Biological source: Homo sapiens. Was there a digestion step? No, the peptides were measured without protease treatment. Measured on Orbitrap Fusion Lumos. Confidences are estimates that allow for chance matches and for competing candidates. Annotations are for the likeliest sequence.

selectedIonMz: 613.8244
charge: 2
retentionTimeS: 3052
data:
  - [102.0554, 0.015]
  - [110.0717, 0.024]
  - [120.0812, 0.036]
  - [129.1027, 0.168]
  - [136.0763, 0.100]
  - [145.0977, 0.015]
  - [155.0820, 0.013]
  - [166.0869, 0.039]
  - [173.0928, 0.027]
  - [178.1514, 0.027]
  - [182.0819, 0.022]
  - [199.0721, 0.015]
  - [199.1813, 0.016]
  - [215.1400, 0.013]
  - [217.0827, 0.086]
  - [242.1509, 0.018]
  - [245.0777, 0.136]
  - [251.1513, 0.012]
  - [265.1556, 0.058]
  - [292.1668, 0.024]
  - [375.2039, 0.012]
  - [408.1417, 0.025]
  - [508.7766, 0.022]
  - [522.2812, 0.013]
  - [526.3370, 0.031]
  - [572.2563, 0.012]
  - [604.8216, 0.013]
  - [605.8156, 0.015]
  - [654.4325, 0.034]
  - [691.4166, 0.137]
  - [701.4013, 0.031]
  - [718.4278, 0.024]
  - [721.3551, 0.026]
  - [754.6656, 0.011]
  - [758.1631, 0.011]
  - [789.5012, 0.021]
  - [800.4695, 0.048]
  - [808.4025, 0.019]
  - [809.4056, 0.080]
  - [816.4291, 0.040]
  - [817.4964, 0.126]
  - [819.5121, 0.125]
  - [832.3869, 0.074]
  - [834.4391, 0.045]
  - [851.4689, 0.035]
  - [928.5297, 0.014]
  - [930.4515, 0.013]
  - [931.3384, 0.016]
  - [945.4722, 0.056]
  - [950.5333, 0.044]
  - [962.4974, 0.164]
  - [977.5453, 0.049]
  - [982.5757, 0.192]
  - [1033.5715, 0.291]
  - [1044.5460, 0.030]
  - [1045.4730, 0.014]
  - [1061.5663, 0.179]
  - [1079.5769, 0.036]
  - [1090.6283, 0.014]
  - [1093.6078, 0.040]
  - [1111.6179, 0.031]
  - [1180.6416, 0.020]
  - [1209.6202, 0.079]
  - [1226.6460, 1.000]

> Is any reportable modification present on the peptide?
Nope.

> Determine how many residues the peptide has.
The peptide is 10 residues long.

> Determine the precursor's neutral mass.
In daltons, 1225.634, from (m/z − 1.00728) × 2.

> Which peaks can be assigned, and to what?
102.0554 imm E, 120.0812 imm F, 136.0763 imm Y, 166.0869 y_1, 217.0827 a_2, 245.0777 b_2, 265.1556 y_2, 375.2039 y_3-18, 408.1417 b_3, 522.2812 b_9-18^2, 604.8216 prec-18^2, 691.4166 y_6, 721.3551 b_6, 816.4291 b_7-18, 819.5121 y_7, 834.4391 b_7, 945.4722 b_8-17, 962.4974 b_8, 982.5757 y_8, 1033.5715 a_9, 1044.5460 b_9-17, 1061.5663 b_9, 1093.6078 y_9-18, 1111.6179 y_9, 1226.6460 prec

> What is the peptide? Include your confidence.
DEYKGKLQVF
Confidence: very high, 99%

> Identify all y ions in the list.
y1, y2, y6, y7, y8 and y9.

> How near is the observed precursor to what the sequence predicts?
m/z (calc) = 613.8244; error = 0.0 ppm.

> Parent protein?
Inositol 1,4,5-trisphosphate-gated calcium channel ITPR3 (ITPR3, Q14573), residues 255 to 264.

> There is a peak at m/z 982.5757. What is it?
m/z 982.5757 represents y_8, namely the last 8 residues (YKGKLQVF), charge 1+.